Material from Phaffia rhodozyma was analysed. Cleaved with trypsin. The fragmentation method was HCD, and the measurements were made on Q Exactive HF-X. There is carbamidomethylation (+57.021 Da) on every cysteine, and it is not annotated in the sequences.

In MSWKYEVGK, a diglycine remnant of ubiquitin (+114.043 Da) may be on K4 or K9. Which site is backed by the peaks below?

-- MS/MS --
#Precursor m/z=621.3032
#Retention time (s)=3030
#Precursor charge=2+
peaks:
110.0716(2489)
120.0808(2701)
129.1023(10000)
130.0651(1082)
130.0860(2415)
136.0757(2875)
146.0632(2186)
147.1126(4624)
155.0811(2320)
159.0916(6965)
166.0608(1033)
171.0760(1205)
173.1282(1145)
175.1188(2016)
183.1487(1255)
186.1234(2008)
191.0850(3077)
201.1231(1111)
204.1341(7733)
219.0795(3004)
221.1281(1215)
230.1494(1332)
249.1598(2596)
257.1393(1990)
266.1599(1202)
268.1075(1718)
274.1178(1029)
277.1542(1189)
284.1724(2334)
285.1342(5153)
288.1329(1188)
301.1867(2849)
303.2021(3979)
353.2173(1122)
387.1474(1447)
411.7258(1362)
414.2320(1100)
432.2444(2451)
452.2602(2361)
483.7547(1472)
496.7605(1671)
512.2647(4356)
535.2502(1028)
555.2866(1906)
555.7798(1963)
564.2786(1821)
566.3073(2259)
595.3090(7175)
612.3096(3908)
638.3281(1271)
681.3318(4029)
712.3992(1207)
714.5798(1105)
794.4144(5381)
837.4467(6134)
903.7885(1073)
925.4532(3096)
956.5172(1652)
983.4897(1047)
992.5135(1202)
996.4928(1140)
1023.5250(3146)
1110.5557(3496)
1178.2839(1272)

Site assignment: K4 (MSWK[GG]YEVGK). y1 at 147.1126, y2 at 204.1341 and y5 at 595.3090: consistent with K4, not with K9.

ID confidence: 0.99
Ions assigned: 129.1023 = y1-H2O | 204.1341 = y2 | 595.3090 = y5 | 159.0916 = immonium W | 837.4467 = y6 | 147.1126 = y1 | 512.2647 = y7^2 | 303.2021 = y3 | 1110.5557 = y8 | 1023.5250 = y7 | 191.0850 = a2 | 219.0795 = b2 | 136.0757 = immonium Y | 432.2444 = y4 | 130.0860 = y1-NH3 | 186.1234 = y2-H2O | 555.7798 = y8^2 | 387.1474 = b3-H2O | 414.2320 = y4-H2O | 274.1178 = int SW | 535.2502 = int K[GG]YE
Likely interfering peptide: TKFTGMSNAMLDNPAHK, charge 3, m/z 621.64; its peaks: 230.1494 = b2 | 284.1724 = y2 | 452.2602 = y4 | 566.3073 = y5 | 681.3318 = y6 | 794.4144 = y7 | 925.4532 = y8 | 996.4928 = y9